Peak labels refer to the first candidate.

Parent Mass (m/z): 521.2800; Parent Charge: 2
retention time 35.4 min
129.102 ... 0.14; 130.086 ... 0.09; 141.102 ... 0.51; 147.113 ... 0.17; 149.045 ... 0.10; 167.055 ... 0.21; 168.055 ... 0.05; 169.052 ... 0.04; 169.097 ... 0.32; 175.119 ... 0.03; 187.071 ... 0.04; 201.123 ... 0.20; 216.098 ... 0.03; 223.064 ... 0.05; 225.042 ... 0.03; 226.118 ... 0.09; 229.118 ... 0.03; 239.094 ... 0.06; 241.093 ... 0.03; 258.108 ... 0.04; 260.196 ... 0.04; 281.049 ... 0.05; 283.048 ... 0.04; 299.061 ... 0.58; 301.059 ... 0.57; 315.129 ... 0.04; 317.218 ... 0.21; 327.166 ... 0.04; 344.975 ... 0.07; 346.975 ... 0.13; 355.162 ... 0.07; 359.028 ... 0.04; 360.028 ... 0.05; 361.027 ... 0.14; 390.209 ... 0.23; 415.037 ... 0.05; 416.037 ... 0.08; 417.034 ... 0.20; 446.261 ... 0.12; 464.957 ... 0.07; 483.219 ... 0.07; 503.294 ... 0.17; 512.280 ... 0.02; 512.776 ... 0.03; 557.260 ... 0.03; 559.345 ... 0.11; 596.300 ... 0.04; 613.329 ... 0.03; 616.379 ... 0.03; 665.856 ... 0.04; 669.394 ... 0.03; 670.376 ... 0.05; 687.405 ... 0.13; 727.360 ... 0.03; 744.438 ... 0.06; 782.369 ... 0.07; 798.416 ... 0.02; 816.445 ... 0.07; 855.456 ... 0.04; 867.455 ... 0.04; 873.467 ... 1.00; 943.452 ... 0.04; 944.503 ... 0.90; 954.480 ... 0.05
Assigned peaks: 147.11 = y1, 260.20 = y2, 317.22 = y3, 446.26 = y4, 559.35 = y5, 687.41 = y6, 816.45 = y7, 873.47 = y8, 944.50 = y9, 169.10 = b2, 226.12 = b3, 355.16 = b4, 483.22 = b5, 596.30 = b6, 782.37 = b8, 129.10 = y1-H2O, 130.09 = y1-NH3, 669.39 = y6-H2O, 670.38 = y6-NH3, 855.46 = y8-H2O, 141.10 = a2, 327.17 = a4, 512.28 = precursor-H2O++, 187.07 = GE internal, 258.11 = EQ internal, 315.13 = GEQ internal
Top candidate: PAGEQLEGLK (99%)
Formula: C45H76N12O16
Source protein: Cell division cycle-associated protein 3 (CDCA3, Q99618)
Organism: Homo sapiens
Observed mass: 1040.545 Da
Residues the ladder does not order: none

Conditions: The sample was taken from Homo sapiens. Note that fragmentation was by HCD.